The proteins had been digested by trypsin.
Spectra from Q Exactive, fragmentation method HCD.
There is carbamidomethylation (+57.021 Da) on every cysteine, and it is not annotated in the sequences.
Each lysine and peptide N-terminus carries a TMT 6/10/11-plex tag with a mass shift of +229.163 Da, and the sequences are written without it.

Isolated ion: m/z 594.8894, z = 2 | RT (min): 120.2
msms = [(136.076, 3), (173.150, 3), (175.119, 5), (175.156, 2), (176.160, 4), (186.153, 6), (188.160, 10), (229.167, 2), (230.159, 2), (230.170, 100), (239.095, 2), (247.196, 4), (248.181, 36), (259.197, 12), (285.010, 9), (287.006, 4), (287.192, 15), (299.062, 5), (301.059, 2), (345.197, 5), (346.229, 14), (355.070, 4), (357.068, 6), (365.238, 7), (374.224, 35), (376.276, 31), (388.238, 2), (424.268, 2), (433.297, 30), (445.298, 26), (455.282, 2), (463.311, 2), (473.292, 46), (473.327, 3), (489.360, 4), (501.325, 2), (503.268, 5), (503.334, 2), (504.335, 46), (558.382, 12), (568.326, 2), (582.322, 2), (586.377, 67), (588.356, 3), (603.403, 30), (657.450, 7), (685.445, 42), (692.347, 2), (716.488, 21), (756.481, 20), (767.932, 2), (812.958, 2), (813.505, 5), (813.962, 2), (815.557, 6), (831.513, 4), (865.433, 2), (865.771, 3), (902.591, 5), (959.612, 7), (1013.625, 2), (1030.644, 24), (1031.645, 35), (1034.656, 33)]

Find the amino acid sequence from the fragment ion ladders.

The precursor at m/z 594.8894, charge 2+, has a neutral mass of 1187.764 Da.

y series, C-terminal residue first, counted from water plus a proton (19.018):
y1 376.276: +357.258 = K(+229.16)
y2 433.297: +57.021 = G
y3 504.335: +71.038 = A
y4 603.403: +99.068 = V
y5 716.488: +113.085 = L/I
y6 815.557: +99.069 = V
y7 902.591: +87.034 = S
Delta (MH+ - last y): 286.18 = G with the terminal +229.16

b ions, from the N-terminus, starting at a proton (1.007):
b1 287.192: +286.185 = G with the terminal +229.16
b2 374.224: +87.032 = S
b3 473.292: +99.068 = V
b4 586.377: +113.085 = L/I
b5 685.445: +99.068 = V
b6 756.481: +71.036 = A
b7 813.505: +57.024 = G
Mass difference, last b ion to MH+ minus H2O: 357.26 = K(+229.16)

The match is the peptide GSVLVAGK. Its calculated mass is 1187.764 Da. The steps do not tell L from I, so the letters chosen there are not shown by the ladders.

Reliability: confident, 99%
Identified fragments:
230.170 intact tag
259.197 a1
287.192 b1
346.229 a2
374.224 b2
376.276 y1
433.297 y2
445.298 a3
455.282 b3-H2O
473.292 b3
504.335 y3
558.382 a4
586.377 b4
603.403 y4
657.450 a5
685.445 b5
716.488 y5
756.481 b6
813.505 b7
815.557 y6
902.591 y7